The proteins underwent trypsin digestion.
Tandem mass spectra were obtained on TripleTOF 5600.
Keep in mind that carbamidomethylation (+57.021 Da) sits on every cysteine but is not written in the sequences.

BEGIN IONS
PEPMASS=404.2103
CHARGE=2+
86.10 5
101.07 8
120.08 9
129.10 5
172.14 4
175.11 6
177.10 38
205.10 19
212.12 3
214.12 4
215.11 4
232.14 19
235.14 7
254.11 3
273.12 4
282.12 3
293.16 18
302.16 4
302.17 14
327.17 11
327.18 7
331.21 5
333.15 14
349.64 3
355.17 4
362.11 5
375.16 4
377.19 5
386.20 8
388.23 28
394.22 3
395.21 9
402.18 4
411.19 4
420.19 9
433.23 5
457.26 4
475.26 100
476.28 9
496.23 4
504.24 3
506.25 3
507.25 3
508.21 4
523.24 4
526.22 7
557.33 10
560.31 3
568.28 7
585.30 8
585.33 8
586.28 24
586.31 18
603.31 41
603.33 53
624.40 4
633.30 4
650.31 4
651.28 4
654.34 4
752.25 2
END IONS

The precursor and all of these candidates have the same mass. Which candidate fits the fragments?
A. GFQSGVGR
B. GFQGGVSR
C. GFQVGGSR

GFQSGVGR, listed as A. Matched b and y fragment ions: 9 for A, 5 for B and 5 for C.

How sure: near certain
Assigned peaks: imm(Q) 101.07 | a2 177.10 | b2 205.10 | y2-NH3 215.11 | y2 232.14 | internal QSG 273.12 | y6-H2O(2+) 293.16 | y3 331.21 | b3 333.15 | y4 388.23 | p-H2O(2+) 395.21 | b4-H2O 402.18 | b4 420.19 | y5-H2O 457.26 | y5 475.26 | y6-H2O 585.30 | y6-NH3 586.28 | y6 603.31 | b7 633.30